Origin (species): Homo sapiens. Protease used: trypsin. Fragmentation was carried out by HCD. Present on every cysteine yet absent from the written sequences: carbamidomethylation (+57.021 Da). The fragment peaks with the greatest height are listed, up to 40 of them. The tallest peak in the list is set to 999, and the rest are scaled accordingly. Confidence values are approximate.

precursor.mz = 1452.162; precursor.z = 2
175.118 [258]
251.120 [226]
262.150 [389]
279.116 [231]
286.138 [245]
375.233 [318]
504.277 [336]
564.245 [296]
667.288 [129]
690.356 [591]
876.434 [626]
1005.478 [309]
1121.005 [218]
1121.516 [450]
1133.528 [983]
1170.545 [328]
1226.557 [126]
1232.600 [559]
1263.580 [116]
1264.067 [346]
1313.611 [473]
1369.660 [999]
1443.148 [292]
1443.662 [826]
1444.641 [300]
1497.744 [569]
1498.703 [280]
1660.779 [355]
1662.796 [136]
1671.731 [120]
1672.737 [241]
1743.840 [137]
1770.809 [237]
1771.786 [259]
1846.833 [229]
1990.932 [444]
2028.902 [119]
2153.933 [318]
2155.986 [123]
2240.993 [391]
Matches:
#1 FMVGEVSYGSWYQHVQEWWELSR (confidence 0.99)
Elemental formula: C136H183N33O37S
Bonds covered: 17 of 22
Residues whose order the peaks leave open: F1-M2, G4-E5, S7-Y8, G9-S10, Y12-Q13
Identified fragments: [(1369.660, "y10"), (1133.528, "y8"), (1443.662, "p-NH3^2"), (876.434, "y6"), (690.356, "y5"), (1232.600, "y9"), (1121.516, "y17^2 M+1"), (1990.932, "y15"), (2240.993, "y17"), (262.150, "y2"), (1660.779, "y12"), (504.277, "y4"), (1170.545, "y18^2"), (375.233, "y3"), (1005.478, "y7"), (564.245, "b5"), (1443.148, "p-H2O^2"), (175.118, "y1"), (286.138, "int. VGE"), (1770.809, "b15"), (279.116, "b2"), (1846.833, "y13"), (251.120, "a2"), (1121.005, "y17^2"), (1226.557, "y19-NH3^2"), (1671.731, "b14"), (1263.580, "y20^2")]